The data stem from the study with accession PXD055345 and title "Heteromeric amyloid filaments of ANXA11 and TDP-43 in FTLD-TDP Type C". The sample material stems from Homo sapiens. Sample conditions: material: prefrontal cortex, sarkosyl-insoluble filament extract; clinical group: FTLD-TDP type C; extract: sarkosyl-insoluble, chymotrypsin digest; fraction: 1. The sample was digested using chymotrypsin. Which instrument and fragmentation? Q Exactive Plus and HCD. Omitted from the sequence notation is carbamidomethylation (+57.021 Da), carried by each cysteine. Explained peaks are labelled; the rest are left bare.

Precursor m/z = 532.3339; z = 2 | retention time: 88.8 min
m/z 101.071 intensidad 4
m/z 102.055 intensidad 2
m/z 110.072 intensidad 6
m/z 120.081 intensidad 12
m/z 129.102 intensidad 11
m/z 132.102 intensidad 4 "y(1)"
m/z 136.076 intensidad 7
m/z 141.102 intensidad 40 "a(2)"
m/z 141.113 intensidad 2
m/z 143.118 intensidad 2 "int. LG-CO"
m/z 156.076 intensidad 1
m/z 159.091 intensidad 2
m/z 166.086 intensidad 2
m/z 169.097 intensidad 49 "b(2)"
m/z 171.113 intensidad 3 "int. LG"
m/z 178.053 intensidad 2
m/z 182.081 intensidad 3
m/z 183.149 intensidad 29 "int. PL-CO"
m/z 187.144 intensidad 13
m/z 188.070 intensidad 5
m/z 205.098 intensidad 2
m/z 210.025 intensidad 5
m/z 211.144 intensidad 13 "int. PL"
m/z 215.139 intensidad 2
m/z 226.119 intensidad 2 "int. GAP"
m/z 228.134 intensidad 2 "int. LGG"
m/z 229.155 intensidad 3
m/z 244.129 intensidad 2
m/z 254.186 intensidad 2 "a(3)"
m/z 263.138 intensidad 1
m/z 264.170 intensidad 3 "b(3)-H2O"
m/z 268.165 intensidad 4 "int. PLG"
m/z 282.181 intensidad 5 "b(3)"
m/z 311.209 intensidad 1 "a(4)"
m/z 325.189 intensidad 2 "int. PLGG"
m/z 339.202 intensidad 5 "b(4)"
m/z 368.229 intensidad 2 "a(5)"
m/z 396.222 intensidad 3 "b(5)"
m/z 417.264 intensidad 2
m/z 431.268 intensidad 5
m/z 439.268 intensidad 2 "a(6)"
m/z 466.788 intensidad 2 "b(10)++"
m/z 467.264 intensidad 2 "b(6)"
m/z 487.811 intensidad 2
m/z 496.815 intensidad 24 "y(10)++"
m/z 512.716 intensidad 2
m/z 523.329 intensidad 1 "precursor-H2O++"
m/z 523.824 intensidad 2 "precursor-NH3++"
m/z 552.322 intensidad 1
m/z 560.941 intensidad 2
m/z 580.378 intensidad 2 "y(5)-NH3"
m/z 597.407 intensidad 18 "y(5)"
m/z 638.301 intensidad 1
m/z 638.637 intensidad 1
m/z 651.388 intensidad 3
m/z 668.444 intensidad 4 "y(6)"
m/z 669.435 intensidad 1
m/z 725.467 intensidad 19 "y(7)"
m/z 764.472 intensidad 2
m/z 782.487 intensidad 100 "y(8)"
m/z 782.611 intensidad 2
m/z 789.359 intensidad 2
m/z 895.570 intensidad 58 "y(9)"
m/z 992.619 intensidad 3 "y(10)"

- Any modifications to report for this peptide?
  No, none to report.

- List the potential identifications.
  1. APLGGAPRLVL (0.99)

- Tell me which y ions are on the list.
  y1, y5, y6, y7, y8, y9 and y10.

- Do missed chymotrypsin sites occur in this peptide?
  n = 2; after L3 and L9.

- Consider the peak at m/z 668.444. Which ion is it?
  m/z 668.444 = y(6); the last 6 residues (APRLVL), charge 1+.